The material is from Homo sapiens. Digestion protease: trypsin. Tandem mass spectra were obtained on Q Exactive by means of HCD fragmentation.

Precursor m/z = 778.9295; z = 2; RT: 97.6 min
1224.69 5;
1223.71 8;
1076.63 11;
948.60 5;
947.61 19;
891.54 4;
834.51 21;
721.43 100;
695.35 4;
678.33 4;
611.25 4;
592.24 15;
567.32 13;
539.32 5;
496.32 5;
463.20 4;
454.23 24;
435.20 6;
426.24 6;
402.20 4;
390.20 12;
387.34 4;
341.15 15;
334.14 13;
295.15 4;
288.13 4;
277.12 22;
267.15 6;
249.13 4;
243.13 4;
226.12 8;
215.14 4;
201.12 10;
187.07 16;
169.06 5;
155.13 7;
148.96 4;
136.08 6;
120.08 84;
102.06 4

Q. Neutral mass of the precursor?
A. Taking the proton mass 1.00728 off the m/z and then multiplying by 2 gives 1555.844 Da.

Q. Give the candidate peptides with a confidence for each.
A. EGFFELIPQDLIK[Label:13C(6)15N(2)], 0.99

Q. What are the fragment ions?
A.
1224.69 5 [?];
1223.71 8 [y10+];
1076.63 11 [y9+];
948.60 5 [?];
947.61 19 [y8+];
891.54 4 [?];
834.51 21 [y7+];
721.43 100 [y6+];
695.35 4 [?];
678.33 4 [?];
611.25 4 [?];
592.24 15 [b5-H2O+];
567.32 13 [int. PQDLI];
539.32 5 [?];
496.32 5 [y4+];
463.20 4 [b4-H2O+];
454.23 24 [int. IPQD];
435.20 6 [?];
426.24 6 [?];
402.20 4 [?];
390.20 12 [int. FEL];
387.34 4 [?];
341.15 15 [int. PQD];
334.14 13 [b3+];
295.15 4 [int. FF];
288.13 4 [?];
277.12 22 [int. FE];
267.15 6 [int. FF-CO];
249.13 4 [int. FE-CO];
243.13 4 [int. EL];
226.12 8 [int. PQ];
215.14 4 [int. EL-CO];
201.12 10 [?];
187.07 16 [b2+];
169.06 5 [b2-H2O+];
155.13 7 [y1+];
148.96 4 [?];
136.08 6 [?];
120.08 84 [imm(F)];
102.06 4 [a1+]

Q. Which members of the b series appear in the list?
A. b2 and b3.